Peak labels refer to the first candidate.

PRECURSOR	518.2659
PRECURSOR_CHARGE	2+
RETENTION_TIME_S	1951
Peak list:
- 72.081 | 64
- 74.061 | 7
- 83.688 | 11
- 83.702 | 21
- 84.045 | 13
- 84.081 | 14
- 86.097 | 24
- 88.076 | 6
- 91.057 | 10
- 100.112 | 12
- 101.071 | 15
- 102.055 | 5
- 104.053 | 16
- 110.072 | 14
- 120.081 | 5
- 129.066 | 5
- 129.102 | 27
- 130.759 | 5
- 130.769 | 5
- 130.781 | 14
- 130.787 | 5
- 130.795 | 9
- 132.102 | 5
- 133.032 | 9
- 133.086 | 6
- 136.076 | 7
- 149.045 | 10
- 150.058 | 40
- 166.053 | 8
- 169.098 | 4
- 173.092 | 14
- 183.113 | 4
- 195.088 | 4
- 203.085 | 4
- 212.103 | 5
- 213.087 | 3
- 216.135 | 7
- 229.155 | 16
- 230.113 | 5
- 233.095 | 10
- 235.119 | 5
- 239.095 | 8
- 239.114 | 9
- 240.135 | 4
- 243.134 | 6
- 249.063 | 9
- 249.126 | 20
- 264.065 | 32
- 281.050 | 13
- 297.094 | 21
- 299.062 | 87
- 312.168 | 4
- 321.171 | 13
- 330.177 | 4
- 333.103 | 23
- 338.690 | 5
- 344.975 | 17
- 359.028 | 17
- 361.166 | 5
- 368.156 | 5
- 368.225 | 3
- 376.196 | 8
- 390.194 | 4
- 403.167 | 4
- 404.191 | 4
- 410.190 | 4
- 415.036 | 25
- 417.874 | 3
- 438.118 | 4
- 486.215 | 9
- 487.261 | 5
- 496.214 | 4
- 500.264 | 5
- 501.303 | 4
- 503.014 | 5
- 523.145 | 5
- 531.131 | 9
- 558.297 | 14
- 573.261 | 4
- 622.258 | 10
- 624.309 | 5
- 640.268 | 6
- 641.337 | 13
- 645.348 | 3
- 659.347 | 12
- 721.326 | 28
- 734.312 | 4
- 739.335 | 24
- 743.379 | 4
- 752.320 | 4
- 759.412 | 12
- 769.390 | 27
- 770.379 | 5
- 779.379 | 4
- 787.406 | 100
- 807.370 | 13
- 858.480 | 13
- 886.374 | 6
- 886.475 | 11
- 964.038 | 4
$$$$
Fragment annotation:
- y1, 150.058
- y2, 249.126
- b4, 487.261
- b5, 558.297
- b6, 659.347
- b6++, 330.177
- b7, 787.406
- b8, 886.475
- b6-H2O, 641.337
- b6-H2O++, 321.171
- b7-H2O, 769.390
- b7-NH3, 770.379
- a1, 101.071
- a7, 759.412
- a8, 858.480
- immonium V, 72.081
- immonium T, 74.061
- immonium Q-NH3, 84.045
- immonium M, 104.053
Top candidate: QRTTATQVM
Conf.: probable
Other candidates: QTRTATQVM [outside chance]
Modified residues: none; Mass error: -0.6 ppm; Bonds covered: 5 of 8; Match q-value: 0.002; Taxon: Homo sapiens; Measured neutral mass: 1034.517 Da; Order taken from the database: Q1-T4

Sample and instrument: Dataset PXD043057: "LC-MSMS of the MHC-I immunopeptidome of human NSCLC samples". The specimen is from Homo sapiens. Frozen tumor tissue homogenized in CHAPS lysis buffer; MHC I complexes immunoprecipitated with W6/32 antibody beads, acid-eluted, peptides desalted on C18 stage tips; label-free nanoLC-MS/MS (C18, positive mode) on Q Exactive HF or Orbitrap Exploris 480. No protease was used to prepare these peptides.